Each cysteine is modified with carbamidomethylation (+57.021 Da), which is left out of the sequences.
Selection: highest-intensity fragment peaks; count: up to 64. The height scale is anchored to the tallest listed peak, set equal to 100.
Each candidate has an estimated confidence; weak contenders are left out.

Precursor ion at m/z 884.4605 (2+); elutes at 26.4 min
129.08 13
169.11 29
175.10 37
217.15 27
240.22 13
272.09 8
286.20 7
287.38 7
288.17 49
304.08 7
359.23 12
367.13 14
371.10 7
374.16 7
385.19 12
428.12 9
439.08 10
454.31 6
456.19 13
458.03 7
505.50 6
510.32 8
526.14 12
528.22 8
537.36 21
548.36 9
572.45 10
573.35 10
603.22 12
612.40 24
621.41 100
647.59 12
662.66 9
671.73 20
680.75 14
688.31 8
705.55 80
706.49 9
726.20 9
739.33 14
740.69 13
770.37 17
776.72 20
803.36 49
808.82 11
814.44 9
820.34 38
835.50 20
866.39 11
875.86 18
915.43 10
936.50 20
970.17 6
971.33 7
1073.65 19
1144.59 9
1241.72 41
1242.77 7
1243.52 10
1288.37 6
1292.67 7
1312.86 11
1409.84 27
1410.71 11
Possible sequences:
1. TDAAPAPAHTFSQGIRK	high
Mods: none
Formula: C77H122N24O24
Theoretical neutral mass: 1766.9064 Da
Matched intensity: 52%
Backbone bonds with an ion: 10 of 16
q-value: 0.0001
Source protein: Endoribonuclease L-PSP, putative (MSMEG_3782, A0QYT8)
Position in protein: 9-25
Measured neutral mass: 1766.906 Da
Explained peaks: 688.31 = y6 | 835.50 = y7 | 936.50 = y8 | 1073.65 = y9 | 537.36 = y9^2+ | 1144.59 = y10 | 1241.72 = y11 | 621.41 = y11^2+ | 1312.86 = y12 | 1409.84 = y13 | 705.55 = y13^2+ | 776.72 = y15^2+ | 217.15 = b2 | 288.17 = b3 | 359.23 = b4 | 456.19 = b5 | 129.08 = y1-H2O | 286.20 = y2-NH3 | 612.40 = y11-H2O^2+ | 510.32 = b6-NH3 | 814.44 = b9-H2O | 915.43 = b10-H2O | 1242.77 = y11 iso1 | 1410.71 = y13 iso1

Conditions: The sample material stems from Mycolicibacterium smegmatis. Protease used: trypsin. Spectra from Orbitrap Fusion. The fragment scans are low resolution (about ±0.5 m/z).